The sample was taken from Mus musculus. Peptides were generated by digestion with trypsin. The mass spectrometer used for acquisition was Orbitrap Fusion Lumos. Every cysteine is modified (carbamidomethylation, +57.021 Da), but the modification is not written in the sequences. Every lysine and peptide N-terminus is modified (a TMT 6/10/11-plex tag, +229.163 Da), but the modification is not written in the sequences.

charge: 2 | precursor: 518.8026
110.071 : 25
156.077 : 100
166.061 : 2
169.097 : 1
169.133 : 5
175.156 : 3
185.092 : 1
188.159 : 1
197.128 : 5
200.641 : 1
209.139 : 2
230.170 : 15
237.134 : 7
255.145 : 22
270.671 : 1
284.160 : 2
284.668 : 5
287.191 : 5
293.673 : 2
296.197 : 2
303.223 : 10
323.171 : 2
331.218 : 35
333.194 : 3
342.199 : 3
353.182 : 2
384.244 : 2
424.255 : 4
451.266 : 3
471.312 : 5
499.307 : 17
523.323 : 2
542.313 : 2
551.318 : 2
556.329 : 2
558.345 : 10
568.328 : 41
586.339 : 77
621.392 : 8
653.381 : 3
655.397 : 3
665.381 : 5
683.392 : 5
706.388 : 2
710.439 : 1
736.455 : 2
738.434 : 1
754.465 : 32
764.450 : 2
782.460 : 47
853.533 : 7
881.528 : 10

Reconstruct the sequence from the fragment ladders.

The precursor is at m/z 518.8026, its charge is 2+, and its neutral mass is 1035.591 Da.

y series, read from the C-terminus, beginning at water plus a proton (19.018):
y1 156.077: +137.059 = H
y2 255.145: +99.068 = V
y4 451.266: +196.121 = a gap (could be P + V, in either order)
y? 706.388: +255.122 = residues left unassigned
The gap from the last y ion to the whole peptide (MH+) is 330.21, which corresponds to T with the terminal +229.16

Reading from the N-terminal end, the b series starts at a proton (1.007):
b1 331.218: +330.211 = T with the terminal +229.16
b3 499.307: +168.089 = a gap (could be A + P, in either order)
b4 586.339: +87.032 = S
b5 683.392: +97.053 = P
b6 782.460: +99.068 = V
b7 881.528: +99.068 = V
Difference between MH+ less water and the last b ion: 137.06 = H

The steps fix T[168.089]SPVVH, where a mass stands for residues that they leave open.

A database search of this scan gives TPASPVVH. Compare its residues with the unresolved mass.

PA weighs 168.090, for the gap of 168.089.
Whole peptide: calculated 1035.592 Da, measured 1035.591.

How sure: 99%
Labelled peaks: {"110.071": "imm. H", "156.077": "y1", "169.097": "int PA", "169.133": "int PV-CO", "185.092": "int SP", "197.128": "int PV", "230.170": "whole tag", "237.134": "y2-H2O", "255.145": "y2", "284.160": "int SPV", "296.197": "int PVV", "303.223": "a1", "331.218": "b1", "353.182": "int PASP", "451.266": "y4", "471.312": "a3", "499.307": "b3", "551.318": "int PASPVV", "558.345": "a4", "568.328": "b4-H2O", "586.339": "b4", "655.397": "a5", "665.381": "b5-H2O", "683.392": "b5", "706.388": "y7", "754.465": "a6", "764.450": "b6-H2O", "782.460": "b6", "853.533": "a7", "881.528": "b7"}